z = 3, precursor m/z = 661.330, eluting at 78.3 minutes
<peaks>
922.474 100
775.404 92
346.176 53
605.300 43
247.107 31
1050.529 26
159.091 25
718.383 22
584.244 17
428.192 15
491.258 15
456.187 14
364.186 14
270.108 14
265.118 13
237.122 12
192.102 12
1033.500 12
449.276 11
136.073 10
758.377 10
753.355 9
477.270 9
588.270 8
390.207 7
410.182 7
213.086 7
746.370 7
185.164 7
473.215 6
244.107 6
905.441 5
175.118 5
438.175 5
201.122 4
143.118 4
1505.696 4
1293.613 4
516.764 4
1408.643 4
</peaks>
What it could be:
* YTVIPDGWQFGLNTNTR - 99%
Molecular formula: C90H132N24O27
Bonds covered: 12 of 16
Protein: Peptidase A1 domain-containing protein (SMACR_08716, A0A8S8ZJ21)
Location: 446-462
Neutral mass: 1980.968 Da
Order not fixed by the main ion series: Y1-T2, P5-G7, N15-T16
Peaks accounted for:
136.073 Imm-Y
159.091 Imm-W
175.118 y(1)
201.122 int. TV
213.086 int. PD
237.122 a(2)
244.107 int. GW
247.107 b(2)-18
265.118 b(2)
270.108 int. PDG
346.176 b(3)-18
364.186 b(3)
390.207 y(3)
449.276 a(4)
456.187 int. PDGW
477.270 b(4)
491.258 y(4)
516.764 y(9)-18(2+)
584.244 int. PDGWQ
588.270 y(5)-17
605.300 y(5)
718.383 y(6)
746.370 b(7)
753.355 y(13)(2+)
758.377 y(7)-17
775.404 y(7)
905.441 y(8)-17
922.474 y(8)
1033.500 y(9)-17
1050.529 y(9)
1505.696 y(13)

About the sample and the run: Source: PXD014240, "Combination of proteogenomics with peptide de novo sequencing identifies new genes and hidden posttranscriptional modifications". Species: Sordaria macrospora. Cleaved with trypsin.